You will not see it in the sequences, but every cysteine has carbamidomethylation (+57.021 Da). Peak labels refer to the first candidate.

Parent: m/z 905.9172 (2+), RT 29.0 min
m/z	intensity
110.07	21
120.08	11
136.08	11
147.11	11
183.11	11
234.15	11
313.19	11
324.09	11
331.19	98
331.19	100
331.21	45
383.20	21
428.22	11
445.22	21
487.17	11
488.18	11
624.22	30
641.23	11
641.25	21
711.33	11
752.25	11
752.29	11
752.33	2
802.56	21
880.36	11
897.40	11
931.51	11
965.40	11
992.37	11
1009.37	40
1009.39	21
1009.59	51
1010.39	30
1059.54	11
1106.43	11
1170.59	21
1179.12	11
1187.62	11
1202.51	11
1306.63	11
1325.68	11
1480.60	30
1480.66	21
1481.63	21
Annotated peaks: 147.11: y1 | 234.15: y2 | 331.19: y3 | 931.51: y8 | 1059.54: y9 | 1187.62: y10 | 487.17: b3 | 624.22: b4 | 752.29: b5 | 880.36: b6 | 1009.39: b7 | 1106.43: b8 | 1480.66: b11 | 313.19: y3-18 | 428.22: y4-17 | 1170.59: y10-17 | 1306.63: y11-18 | 992.37: b7-17 | 1202.51: b9-17 | 897.40: p-17^2 | 136.08: Imm-Y
Peptide matches: {"YCYHQQEPIFNPSK": 0.99}
Modified residues: only the fixed ones
Chemical formula: C82H115N21O24S
Theoretical neutral mass: 1809.8145 Da
Share of listed intensity explained: 41%
Cleavages seen: 9 of 13
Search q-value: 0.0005
Order not shown by the fragments: Y1-Y3, I9-N11

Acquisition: This sample is of Vitis vinifera origin. For digestion, trypsin was used. Data acquired on TripleTOF 6600.